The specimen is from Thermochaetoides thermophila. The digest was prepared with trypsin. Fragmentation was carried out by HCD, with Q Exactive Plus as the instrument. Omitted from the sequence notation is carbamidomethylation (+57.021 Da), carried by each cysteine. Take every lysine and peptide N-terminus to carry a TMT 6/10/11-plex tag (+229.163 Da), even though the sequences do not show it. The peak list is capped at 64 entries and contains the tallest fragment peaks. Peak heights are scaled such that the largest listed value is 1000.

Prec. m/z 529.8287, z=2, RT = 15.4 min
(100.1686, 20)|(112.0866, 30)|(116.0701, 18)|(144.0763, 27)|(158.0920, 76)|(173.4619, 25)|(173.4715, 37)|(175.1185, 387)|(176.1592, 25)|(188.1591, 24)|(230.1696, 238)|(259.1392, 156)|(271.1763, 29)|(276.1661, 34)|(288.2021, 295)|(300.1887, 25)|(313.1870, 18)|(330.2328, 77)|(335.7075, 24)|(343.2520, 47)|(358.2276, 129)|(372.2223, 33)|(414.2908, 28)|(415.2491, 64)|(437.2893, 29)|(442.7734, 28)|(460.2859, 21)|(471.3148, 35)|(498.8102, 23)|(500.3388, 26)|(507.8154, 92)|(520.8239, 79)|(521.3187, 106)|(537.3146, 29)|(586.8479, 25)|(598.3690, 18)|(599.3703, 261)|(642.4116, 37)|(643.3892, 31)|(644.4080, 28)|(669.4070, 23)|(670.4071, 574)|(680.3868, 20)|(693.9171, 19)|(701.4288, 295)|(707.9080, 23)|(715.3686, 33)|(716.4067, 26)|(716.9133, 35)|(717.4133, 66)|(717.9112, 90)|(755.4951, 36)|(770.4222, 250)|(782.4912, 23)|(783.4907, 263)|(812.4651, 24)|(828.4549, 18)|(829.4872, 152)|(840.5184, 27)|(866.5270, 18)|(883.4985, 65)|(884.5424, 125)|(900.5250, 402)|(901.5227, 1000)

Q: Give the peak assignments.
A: 112.0866 -> imm R-NH3, 158.0920 -> y1-NH3, 175.1185 -> y1, 230.1696 -> tag ion, 259.1392 -> y2-NH3, 276.1661 -> y2, 313.1870 -> internal GLAA, 330.2328 -> a1, 358.2276 -> b1, 372.2223 -> y3-NH3, 415.2491 -> b2, 460.2859 -> y4, 500.3388 -> a3, 520.8239 -> prec-H2O++, 521.3187 -> prec-NH3++, 599.3703 -> b4, 642.4116 -> a5, 644.4080 -> y6, 670.4071 -> b5, 701.4288 -> y7, 755.4951 -> a6, 783.4907 -> b6, 866.5270 -> b7-H2O, 884.5424 -> b7

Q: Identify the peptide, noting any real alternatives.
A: QGLAAITR 0.98

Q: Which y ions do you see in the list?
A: y1, y2, y4, y6 and y7.